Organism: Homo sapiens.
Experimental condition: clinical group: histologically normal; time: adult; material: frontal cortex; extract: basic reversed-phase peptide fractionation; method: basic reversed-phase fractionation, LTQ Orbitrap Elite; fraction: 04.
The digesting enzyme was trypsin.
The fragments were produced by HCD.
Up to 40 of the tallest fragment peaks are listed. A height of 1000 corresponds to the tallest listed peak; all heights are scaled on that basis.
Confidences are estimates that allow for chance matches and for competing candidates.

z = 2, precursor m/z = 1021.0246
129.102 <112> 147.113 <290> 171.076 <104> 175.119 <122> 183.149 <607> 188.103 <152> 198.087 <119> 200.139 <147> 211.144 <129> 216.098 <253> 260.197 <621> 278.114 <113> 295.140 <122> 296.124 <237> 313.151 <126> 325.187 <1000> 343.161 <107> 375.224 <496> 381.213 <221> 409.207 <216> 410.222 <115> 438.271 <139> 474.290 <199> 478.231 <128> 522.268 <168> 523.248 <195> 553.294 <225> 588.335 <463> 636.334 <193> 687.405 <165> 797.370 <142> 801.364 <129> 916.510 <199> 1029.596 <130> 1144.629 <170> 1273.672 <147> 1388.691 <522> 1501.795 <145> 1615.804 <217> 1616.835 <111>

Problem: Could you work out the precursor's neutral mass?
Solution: Subtract 1.00728 from the m/z and multiply the result by 2: 2040.035 Da.

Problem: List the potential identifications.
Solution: QSPINIDEDLTQVNVN(deam)LK
Reliability: 99%
Not ruled out: none

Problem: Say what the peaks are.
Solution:
  147.113 y1
  260.197 y2
  375.224 y3
  474.290 y4
  588.335 y5
  687.405 y6
  916.510 y8
  1029.596 y9
  1144.629 y10
  1273.672 y11
  1388.691 y12
  1615.804 y14
  216.098 b2
  313.151 b3
  129.102 y1-18
  198.087 b2-18
  295.140 b3-18
  296.124 b3-17
  409.207 b4-17
  522.268 b5-18
  523.248 b5-17
  636.334 b6-17
  188.103 a2
  183.149 internal-PI-28
  211.144 internal-PI
  325.187 internal-PIN
  343.161 internal-NID
  438.271 internal-PINI
  553.294 internal-PINID

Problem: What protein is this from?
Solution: Receptor-type tyrosine-protein phosphatase zeta (PTPRZ1, P23471), residues 61 to 78.

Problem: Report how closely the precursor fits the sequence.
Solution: Since the calculated m/z is 1021.0260, the error works out to -1.4 ppm.

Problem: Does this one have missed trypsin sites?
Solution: There are none.

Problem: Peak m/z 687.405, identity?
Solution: m/z 687.405 = y6; the last 6 residues (VNVNLK), charge 1+.